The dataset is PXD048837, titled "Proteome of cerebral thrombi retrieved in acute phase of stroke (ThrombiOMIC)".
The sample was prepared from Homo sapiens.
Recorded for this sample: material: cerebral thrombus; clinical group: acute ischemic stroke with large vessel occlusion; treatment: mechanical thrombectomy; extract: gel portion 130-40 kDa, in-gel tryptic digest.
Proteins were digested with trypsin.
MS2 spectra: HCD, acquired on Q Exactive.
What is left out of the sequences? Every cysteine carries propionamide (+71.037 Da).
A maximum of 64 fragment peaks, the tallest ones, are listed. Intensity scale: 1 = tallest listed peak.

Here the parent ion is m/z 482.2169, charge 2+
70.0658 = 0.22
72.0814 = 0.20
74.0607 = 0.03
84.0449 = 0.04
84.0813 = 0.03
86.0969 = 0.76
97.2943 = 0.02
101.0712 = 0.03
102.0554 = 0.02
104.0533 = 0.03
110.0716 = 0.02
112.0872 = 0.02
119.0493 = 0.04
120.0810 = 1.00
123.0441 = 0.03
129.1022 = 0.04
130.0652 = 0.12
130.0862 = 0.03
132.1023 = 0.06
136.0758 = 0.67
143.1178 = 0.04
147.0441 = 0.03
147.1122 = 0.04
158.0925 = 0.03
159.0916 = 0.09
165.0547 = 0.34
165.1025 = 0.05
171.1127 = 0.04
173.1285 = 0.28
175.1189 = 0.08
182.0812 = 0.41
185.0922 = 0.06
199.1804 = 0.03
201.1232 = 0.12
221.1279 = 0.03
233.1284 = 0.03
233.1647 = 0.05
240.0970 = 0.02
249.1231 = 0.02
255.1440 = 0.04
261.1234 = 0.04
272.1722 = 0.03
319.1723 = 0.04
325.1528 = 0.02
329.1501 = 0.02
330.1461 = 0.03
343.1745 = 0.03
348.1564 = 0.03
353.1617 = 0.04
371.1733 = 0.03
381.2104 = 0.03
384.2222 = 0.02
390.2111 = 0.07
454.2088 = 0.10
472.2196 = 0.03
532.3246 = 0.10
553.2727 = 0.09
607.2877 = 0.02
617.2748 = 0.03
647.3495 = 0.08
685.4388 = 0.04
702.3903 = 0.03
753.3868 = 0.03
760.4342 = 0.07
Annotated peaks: no assignments
Ranking: no peptide assigned
Observed mass: 962.419 Da